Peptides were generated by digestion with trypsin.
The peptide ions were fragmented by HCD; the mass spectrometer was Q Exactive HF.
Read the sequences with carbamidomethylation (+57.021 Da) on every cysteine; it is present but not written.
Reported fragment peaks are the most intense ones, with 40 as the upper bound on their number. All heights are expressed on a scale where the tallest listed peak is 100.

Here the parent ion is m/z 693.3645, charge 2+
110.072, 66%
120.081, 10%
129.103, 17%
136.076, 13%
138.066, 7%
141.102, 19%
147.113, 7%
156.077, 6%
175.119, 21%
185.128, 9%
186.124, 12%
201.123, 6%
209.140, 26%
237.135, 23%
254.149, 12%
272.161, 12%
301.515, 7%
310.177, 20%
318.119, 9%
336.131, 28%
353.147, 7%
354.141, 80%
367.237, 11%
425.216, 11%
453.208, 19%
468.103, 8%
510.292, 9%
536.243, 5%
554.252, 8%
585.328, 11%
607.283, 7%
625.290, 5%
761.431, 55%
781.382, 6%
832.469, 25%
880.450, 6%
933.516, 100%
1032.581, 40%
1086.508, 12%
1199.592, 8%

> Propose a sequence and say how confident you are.
SEHVTAPTLAFGR
ID confidence: 0.99
Close rivals: none found

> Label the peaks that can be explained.
175.119 is y1; 761.431 is y7; 832.469 is y8; 933.516 is y9; 1032.581 is y10; 585.328 is y11^2+; 354.141 is b3; 453.208 is b4; 554.252 is b5; 625.290 is b6; 336.131 is b3-H2O; 536.243 is b5-H2O; 607.283 is b6-H2O; 425.216 is a4; 185.128 is internal LA; 201.123 is internal VT; 209.140 is internal HV-CO; 237.135 is internal HV; 254.149 is internal VTA-H2O; 272.161 is internal VTA; 110.072 is imm(H); 120.081 is imm(F)

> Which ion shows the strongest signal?
The annotation at m/z 933.516 is y9, which stands for the last 9 residues (TAPTLAFGR), charge 1+.

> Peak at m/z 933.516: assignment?
m/z 933.516: y9, the last 9 residues (TAPTLAFGR), charge 1+.

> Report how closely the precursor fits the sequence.
Referenced to the computed m/z of 693.3622, the error is +3.3 ppm.